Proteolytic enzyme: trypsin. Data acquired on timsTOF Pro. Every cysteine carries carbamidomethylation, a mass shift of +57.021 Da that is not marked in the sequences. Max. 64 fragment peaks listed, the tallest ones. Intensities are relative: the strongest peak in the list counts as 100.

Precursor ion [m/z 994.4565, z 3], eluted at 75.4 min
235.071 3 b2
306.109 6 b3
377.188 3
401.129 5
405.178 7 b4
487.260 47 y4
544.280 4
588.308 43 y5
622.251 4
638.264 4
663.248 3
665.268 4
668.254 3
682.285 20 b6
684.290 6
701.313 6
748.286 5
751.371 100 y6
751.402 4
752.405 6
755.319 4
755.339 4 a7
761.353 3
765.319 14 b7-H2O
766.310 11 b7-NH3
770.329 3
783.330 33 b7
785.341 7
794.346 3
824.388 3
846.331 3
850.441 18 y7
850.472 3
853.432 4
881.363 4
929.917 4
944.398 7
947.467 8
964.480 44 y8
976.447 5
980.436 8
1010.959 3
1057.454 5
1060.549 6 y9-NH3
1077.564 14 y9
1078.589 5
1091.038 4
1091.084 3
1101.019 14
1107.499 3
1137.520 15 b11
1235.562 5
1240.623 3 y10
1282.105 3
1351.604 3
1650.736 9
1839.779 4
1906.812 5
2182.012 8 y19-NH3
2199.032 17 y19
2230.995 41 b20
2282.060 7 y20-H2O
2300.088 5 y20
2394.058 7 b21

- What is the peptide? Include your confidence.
  1. SM(+15.99)AVNYTPTGVSEDCLYLNVYTPSQR [0.99]

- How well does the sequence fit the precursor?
  -3.6 ppm, based on a calculated m/z of 994.4600.